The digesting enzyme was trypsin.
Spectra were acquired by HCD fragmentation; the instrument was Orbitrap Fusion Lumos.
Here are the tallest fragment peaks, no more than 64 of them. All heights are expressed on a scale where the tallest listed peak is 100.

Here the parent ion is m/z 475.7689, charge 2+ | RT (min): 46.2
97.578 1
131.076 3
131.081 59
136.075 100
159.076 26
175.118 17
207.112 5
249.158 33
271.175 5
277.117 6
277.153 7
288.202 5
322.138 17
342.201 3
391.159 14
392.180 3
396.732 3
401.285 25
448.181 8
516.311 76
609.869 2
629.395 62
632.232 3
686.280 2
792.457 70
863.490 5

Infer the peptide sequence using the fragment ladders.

At charge 2+, a precursor m/z of 475.7689 gives a neutral mass of 949.523 Da.

y series, C-terminal residue first, counted from water plus a proton (19.018):
y1 175.118: +156.100 = R
y2 288.202: +113.084 = L/I
y3 401.285: +113.083 = L/I
y4 516.311: +115.026 = D
y5 629.395: +113.084 = L/I
y6 792.457: +163.062 = Y
y7 863.490: +71.033 = A
Step from the final y ion to the whole peptide (MH+): 87.04 = S

b series, N-terminal end first, starting from the mass of a proton (1.007):
b2 159.076: +158.069 = a gap that fits A + S, or G + T (order open)
b3 322.138: +163.062 = Y

The matched peptide reads SAYLDLLR and has a calculated mass of 949.523 Da. The masses do not tell L from I, so that choice is not read from the ladders.

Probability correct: 99%
Labelled peaks: {"y1": 175.118, "y2": 288.202, "y3": 401.285, "y4": 516.311, "y5": 629.395, "y6": 792.457, "y6^2": 396.732, "y7": 863.490, "b2": 159.076, "b3": 322.138, "y2-NH3": 271.175, "a2": 131.081, "internal YL-CO": 249.158, "internal YL": 277.153, "internal LDL": 342.201, "internal YLD": 392.180, "immonium Y": 136.075}